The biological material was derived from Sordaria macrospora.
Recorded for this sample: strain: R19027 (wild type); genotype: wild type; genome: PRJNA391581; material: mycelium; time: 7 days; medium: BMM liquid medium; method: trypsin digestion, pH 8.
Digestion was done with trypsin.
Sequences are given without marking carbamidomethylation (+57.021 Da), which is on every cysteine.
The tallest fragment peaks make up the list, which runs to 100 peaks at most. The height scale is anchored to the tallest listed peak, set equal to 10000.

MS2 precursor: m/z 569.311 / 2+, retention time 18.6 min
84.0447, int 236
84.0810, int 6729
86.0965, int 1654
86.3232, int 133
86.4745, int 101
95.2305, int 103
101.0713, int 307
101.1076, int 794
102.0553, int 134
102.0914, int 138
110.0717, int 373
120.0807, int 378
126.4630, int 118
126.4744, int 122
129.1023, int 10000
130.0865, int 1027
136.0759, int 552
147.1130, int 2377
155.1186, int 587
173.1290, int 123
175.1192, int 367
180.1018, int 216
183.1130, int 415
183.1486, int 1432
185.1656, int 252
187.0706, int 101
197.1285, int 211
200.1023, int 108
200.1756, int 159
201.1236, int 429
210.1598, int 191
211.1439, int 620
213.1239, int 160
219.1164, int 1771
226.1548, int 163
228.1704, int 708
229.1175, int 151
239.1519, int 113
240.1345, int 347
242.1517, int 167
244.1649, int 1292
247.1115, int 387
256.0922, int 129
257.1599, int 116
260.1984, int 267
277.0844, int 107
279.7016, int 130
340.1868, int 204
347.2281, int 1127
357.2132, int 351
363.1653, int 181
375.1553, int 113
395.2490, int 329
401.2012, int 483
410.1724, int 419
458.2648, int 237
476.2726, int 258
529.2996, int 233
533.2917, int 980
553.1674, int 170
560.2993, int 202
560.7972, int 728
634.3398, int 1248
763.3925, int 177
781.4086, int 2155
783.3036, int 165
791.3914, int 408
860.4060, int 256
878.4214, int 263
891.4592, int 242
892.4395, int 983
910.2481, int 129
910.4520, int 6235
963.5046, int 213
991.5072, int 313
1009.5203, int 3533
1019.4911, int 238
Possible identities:
- KVEFTGESLK (0.99)
Formula: C51H84N12O17
Calculated mass: 1136.6077 Da
Protein match: Vacuolar proton pump subunit B (SMACR_06242, A0A8S8ZRD6)
Residues: 82-91
Protein's organism: Sordaria macrospora
Interpreted peaks: 147.11 y1+, 260.20 y2+, 347.23 y3+, 476.27 y4+, 533.29 y5+, 634.34 y6+, 781.41 y7+, 910.45 y8+, 1009.52 y9+, 228.17 b2+, 357.21 b3+, 791.39 b7+, 878.42 b8+, 991.51 b9+, 129.10 y1-H2O+, 130.09 y1-NH3+, 458.26 y4-H2O+, 763.39 y7-H2O+, 892.44 y8-H2O+, 210.16 b2-H2O+, 211.14 b2-NH3+, 340.19 b3-NH3+, 860.41 b8-H2O+, 101.11 a1+, 200.18 a2+, 560.30 precursor-H2O++, 560.80 precursor-NH3++, 173.13 SL-CO internal, 183.11 SL-H2O internal, 187.07 GE internal, 201.12 SL internal, 229.12 VE internal, 84.04 E-H2O immonium, 84.08 K-NH3 immonium, 86.10 L/I immonium, 102.06 E immonium, 120.08 F immonium